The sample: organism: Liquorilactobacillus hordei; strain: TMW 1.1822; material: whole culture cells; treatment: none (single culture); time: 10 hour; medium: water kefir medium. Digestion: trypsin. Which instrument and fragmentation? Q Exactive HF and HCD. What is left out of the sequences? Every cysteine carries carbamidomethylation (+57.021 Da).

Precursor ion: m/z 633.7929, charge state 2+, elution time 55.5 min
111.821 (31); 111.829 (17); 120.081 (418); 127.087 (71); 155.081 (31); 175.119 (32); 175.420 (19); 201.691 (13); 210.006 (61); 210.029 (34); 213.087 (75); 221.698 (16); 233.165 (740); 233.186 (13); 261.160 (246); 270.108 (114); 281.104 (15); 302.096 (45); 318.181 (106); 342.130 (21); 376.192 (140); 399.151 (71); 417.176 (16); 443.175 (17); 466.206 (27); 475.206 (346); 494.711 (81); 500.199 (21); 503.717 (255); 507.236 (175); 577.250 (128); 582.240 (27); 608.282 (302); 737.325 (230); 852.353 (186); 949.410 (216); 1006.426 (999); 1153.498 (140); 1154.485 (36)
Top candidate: IFGPDETMSNR, 80%; alternatively LFGPDETMSNR, 20%
Assignments (top candidate): 120.081 (immonium F), 127.087 (int(GP-CO)), 155.081 (int(GP)), 175.119 (y1), 213.087 (int(PD)), 233.165 (a2), 261.160 (b2), 270.108 (int(GPD)), 318.181 (b3), 342.130 (int(PDE)), 376.192 (y3), 399.151 (int(GPDE)), 417.176 (int(FGPD)), 443.175 (int(PDET)), 475.206 (y8++), 494.711 (y9-H2O++), 503.717 (y9++), 507.236 (y4), 577.250 (y10++), 608.282 (y5), 737.325 (y6), 852.353 (y7), 949.410 (y8), 1006.426 (y9), 1153.498 (y10)